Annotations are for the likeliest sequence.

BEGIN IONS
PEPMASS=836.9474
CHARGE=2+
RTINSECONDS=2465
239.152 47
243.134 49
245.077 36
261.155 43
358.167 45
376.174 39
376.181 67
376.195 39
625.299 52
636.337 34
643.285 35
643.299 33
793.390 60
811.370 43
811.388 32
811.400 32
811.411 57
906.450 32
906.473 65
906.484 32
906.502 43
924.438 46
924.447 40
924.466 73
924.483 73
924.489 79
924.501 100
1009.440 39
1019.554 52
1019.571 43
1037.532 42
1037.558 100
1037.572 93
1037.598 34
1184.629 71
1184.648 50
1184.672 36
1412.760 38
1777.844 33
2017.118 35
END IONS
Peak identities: 261.155 [y2 +EL]; 376.174 [y3 +D]; 636.337 [y5 +FI]; 643.299 [b6]; 811.400 [b8 +PA]; 924.483 [b9 +I]; 1037.558 [b10 +I]; 1184.629 [b11 +F]; 1412.760 [b13 +ID]; 243.134 [y2-H2O]; 358.167 [y3-H2O]; 625.299 [b6-H2O]; 793.390 [b8-H2O]; 906.473 [b9-H2O]; 1019.554 [b10-H2O]; 376.195 [int(FID)]
Match: EAEKNAPAIIFIDEL
Match confidence: very high
Modifications: none | Elemental formula: C76H121N17O25 | Matched intensity: 41% | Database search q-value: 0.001 | From protein: Transitional endoplasmic reticulum ATPase (VCP, P55072) | Position in protein: 292-306 | Organism: Homo sapiens | Stretches of unproven order: E1-A6, P7-A8, E14-L15

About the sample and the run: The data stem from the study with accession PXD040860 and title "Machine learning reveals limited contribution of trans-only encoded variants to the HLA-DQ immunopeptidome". The sample was sourced from Homo sapiens. Enzyme: none (no digestion step). The measurements were made on TripleTOF 5600.